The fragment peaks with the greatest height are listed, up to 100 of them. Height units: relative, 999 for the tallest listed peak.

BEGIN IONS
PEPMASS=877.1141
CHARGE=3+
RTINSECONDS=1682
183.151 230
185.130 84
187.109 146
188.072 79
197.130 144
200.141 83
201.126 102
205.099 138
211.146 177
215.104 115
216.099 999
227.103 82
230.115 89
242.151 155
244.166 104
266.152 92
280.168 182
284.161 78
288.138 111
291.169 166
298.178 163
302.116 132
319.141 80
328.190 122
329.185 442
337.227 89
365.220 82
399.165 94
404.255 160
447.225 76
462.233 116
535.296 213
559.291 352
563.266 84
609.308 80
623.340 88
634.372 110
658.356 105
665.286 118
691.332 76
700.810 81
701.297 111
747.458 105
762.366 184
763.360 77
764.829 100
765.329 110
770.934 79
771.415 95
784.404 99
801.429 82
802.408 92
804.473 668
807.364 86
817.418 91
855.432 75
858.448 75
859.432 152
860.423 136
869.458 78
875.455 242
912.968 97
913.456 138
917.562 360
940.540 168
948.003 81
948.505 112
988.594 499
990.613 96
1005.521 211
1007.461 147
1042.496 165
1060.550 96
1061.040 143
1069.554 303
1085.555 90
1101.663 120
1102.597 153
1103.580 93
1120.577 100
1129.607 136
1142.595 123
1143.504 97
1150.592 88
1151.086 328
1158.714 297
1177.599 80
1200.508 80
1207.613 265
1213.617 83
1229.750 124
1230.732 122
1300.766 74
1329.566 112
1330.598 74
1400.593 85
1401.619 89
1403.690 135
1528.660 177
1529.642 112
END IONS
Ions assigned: -
Top candidate: unassigned
Observed mass: 2628.320 Da

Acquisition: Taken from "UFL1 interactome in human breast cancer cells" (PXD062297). Sample organism: Homo sapiens. Recorded for this sample: strain: MDA-MB-231; material: cells; genotype: stable expression of Flag-UFL1; treatment: MG132; anti-Flag pull-down of Flag-UFL1; time: 6 h MG132; extract: anti-Flag immunoprecipitate, in-gel tryptic digest. The proteins underwent trypsin digestion. Spectra were recorded on Q Exactive using HCD fragmentation.